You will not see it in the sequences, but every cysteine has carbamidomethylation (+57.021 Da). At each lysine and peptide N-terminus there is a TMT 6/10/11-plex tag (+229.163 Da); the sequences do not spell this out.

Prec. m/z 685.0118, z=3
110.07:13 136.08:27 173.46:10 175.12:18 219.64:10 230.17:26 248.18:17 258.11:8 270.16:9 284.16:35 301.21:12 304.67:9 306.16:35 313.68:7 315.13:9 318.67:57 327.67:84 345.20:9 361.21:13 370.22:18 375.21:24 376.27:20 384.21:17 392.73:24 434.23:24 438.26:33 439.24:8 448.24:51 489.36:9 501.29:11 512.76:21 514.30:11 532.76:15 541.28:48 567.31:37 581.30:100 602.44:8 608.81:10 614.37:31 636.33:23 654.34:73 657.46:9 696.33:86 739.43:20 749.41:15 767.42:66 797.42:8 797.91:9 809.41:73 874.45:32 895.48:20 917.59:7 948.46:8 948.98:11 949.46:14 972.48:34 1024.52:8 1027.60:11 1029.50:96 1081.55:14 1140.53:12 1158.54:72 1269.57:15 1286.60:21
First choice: AHESLQEGYLDFGTTR
Probability correct: 99%
Molecular formula: C87[13C]4H138N23[15N]O30 | Precursor mass error: +1.0 ppm | Bonds covered: 13 of 15 | Stretches of unproven order: G13-T15
Identified fragments: 175.12 y1 | 434.23 y4 | 581.30 y5 | 696.33 y6 | 809.41 y7 | 972.48 y8 | 1029.50 y9 | 1158.54 y10 | 1286.60 y11 | 301.21 b1 | 438.26 b2 | 219.64 b2++ | 567.31 b3 | 284.16 b3++ | 654.34 b4 | 327.67 b4++ | 767.42 b5 | 384.21 b5++ | 895.48 b6 | 448.24 b6++ | 1024.52 b7 | 512.76 b7++ | 1081.55 b8 | 541.28 b8++ | 1140.53 y10-H2O | 1269.57 y11-NH3 | 636.33 b4-H2O | 318.67 b4-H2O++ | 749.41 b5-H2O | 375.21 b5-H2O++ | 439.24 b6-H2O++ | 532.76 b8-NH3++ | 739.43 a5 | 258.11 int. QE | 315.13 int. QEG | 110.07 immonium H | 136.08 immonium Y | 230.17 whole tag

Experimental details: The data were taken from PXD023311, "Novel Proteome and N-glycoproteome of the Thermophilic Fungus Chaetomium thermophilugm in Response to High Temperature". The biological material was derived from Thermochaetoides thermophila. Sample conditions: strain: CGMCC 3.17990; material: mycelium; medium: CCM medium; time: 3 days growth; temperature: 30, 50 and 55 °C mixed in one TMT set; fraction: 11. The protease used was trypsin. Mass spectrometer: Q Exactive Plus. Fragmentation method: HCD.